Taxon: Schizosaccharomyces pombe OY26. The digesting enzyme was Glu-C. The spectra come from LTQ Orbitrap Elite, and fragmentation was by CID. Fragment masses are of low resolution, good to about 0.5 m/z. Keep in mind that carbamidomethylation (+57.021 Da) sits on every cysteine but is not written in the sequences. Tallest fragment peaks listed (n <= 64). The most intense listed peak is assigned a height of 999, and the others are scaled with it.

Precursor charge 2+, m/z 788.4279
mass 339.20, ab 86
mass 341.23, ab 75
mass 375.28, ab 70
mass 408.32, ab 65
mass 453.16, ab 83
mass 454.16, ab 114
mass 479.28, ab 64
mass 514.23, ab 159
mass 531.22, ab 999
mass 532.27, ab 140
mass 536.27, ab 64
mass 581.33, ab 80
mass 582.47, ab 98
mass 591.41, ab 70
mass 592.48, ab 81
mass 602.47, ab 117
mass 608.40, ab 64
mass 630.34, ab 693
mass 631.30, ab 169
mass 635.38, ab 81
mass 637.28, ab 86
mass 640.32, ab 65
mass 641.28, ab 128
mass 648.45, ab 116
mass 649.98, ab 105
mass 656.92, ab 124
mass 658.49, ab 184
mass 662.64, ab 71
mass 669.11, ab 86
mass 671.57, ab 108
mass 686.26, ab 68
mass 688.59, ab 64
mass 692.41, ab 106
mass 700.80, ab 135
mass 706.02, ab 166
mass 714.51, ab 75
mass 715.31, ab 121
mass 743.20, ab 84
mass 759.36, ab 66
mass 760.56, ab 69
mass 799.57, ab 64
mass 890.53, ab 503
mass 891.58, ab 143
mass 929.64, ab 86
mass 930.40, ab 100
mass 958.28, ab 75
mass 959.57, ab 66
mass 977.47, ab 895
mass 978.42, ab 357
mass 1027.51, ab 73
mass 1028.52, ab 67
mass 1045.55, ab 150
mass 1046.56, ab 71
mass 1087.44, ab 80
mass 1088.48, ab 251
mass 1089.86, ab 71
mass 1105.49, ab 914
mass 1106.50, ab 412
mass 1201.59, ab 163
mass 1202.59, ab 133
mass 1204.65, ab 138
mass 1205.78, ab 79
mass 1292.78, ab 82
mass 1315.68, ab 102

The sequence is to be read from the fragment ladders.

The precursor appears at m/z 788.4279 with charge 2+; its neutral mass is 1574.841 Da.

y ions in order from the C-terminus, measured from water plus a proton (19.018):
y? 375.28: +356.26 = residues left unassigned
y? 531.22: +155.94 = R
y? 630.34: +99.12 = V
y? 890.53: +260.19 = a gap, perhaps E + M, or F + L/I, or L/I + M(+15.99), or P + Y
y? 977.47: +86.94 = S
y? 1105.49: +128.02 = K/Q
y? 1204.65: +99.16 = V
Last y ion to MH+: 371.20 = residues left unassigned

Reading the b ions from the N-terminus, with a proton (1.007) as the start:
b? 686.26: +685.25 = residues left unassigned
b? 799.57: +113.31 = L/I
b? 1045.55: +245.98 = a gap, perhaps D + M, or F + V, or M(+15.99) + V
b? 1201.59: +156.04 = R
b? 1315.68: +114.09 = perhaps N, or G + G
How far from the last b ion to MH+ minus water? 242.16 = a gap, perhaps E + L/I, or K/Q + N

b 799.57 plus y 630.34 differs from the neutral mass plus two protons by 146.95 = F

These steps get as far as [371.20 Da]V(K/Q)SLFVR[114.09 Da][242.16 Da], leaving the gaps open. Read L as L or I.

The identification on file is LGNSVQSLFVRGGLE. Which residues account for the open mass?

371.20 = LGNS (calculated 371.180)
114.09 = GG (calculated 114.043)
242.16 = LE (calculated 242.127)
Peptide mass: 1574.842 Da (calculated).

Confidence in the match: near certain
Marked peaks: [(375.28, "y4"), (453.16, "b5-H2O"), (454.16, "b5-NH3"), (514.23, "y5-NH3"), (531.22, "y5"), (532.27, "y5 isotope"), (581.33, "b6-H2O"), (630.34, "y6"), (631.30, "y6 isotope"), (658.49, "b13 2+"), (686.26, "b7"), (759.36, "y7-H2O"), (799.57, "b8"), (890.53, "y8"), (891.58, "y8 isotope"), (959.57, "y9-H2O"), (977.47, "y9"), (978.42, "y9 isotope"), (1027.51, "b10-H2O"), (1045.55, "b10"), (1046.56, "b10 isotope"), (1105.49, "y10"), (1106.50, "y10 isotope"), (1201.59, "b11"), (1202.59, "b11 isotope"), (1204.65, "y11"), (1205.78, "y11 isotope"), (1315.68, "b13")]